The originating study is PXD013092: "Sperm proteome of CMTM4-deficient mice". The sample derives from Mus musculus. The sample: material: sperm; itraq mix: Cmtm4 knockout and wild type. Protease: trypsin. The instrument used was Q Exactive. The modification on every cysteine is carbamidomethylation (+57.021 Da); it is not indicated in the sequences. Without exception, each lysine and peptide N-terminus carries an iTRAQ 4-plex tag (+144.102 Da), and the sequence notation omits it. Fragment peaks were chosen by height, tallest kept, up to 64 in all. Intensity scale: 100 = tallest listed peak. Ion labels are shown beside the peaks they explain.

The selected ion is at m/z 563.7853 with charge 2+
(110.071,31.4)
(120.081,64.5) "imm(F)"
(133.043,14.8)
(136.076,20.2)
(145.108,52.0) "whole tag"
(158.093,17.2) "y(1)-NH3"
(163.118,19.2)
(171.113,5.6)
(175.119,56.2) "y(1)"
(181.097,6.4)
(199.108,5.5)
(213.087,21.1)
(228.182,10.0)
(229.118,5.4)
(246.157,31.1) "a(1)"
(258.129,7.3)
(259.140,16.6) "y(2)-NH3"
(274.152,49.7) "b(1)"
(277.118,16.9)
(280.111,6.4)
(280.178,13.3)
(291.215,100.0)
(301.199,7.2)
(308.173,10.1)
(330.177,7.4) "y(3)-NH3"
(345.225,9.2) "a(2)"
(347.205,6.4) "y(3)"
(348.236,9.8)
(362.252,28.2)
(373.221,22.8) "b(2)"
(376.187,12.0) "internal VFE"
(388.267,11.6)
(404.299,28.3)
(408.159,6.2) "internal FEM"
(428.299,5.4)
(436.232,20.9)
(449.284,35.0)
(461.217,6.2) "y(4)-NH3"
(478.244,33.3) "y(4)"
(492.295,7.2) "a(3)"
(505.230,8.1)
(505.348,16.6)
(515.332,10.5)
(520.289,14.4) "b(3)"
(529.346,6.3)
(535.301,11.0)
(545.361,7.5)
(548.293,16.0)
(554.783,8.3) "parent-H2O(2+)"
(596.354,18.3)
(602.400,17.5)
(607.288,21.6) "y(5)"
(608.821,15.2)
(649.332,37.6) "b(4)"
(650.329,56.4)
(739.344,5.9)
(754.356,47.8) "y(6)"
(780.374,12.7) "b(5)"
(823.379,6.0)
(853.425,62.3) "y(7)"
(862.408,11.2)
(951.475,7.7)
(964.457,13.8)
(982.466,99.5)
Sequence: EVFEMATR (prob. 99%)
PTMs: only the fixed ones | Chemical formula: C46[13C]3H79N12[15N]O15S | Calculated mass: 1125.5610 Da | Matched intensity: 44% | Residues whose order the peaks leave open: A6-T7